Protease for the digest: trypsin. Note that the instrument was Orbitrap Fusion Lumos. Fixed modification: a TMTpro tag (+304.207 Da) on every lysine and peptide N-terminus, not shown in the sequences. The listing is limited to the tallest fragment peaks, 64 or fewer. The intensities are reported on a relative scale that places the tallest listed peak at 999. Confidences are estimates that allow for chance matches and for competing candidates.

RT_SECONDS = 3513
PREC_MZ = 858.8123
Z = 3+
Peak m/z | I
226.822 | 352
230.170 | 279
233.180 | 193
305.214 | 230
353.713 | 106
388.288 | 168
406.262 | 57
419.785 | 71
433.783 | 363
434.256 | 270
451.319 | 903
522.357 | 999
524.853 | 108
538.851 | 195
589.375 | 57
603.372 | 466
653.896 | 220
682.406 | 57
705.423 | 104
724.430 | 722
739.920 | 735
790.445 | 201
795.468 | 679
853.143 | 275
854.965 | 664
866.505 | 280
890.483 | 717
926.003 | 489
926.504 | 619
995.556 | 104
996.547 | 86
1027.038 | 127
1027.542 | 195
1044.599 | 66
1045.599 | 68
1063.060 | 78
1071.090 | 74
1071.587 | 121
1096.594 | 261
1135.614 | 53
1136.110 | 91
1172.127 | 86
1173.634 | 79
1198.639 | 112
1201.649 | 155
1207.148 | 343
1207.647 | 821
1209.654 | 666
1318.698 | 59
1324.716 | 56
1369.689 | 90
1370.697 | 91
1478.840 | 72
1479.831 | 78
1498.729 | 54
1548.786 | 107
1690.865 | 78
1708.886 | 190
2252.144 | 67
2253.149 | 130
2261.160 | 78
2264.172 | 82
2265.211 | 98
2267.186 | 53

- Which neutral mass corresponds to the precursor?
  2573.415 Da = 3 × (m/z − 1.00728).

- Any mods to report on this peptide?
  Yes (oxidation on W13).

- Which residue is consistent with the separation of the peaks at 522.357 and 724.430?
  Peak-to-peak difference 202.073; matches tryptophan (W) with oxidation, residue mass 202.074.

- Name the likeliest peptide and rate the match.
  EKPLETGDTEAAW[+15.9949]AK - 0.90

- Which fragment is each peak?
  305.214 is cleaved tag, 406.262 is a1, 433.783 is b2++, 434.256 is b1, 451.319 is y1, 522.357 is y2, 538.851 is b4++, 603.372 is b5++, 653.896 is b6++, 682.406 is b7++, 724.430 is y3, 739.920 is b8++, 790.445 is b9++, 795.468 is y4, 853.143 is p-NH3+++, 854.965 is b10++, 866.505 is y5, 890.483 is b11++, 926.003 is b12++, 926.504 is b12++ isotope, 995.556 is y6, 1027.038 is b13++, 1027.542 is b13++ isotope, 1071.090 is y14++, 1071.587 is y14++ isotope, 1096.594 is y7, 1369.689 is y10, 1370.697 is y10 isotope, 1478.840 is b8, 1479.831 is b8 isotope, 1498.729 is y11, 1690.865 is y13-H2O

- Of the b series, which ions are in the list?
  b1, b2, b4, b5, b6, b7, b8, b9, b10, b11, b12 and b13.

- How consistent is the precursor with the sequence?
  Computed m/z 858.8126, giving -0.3 ppm error.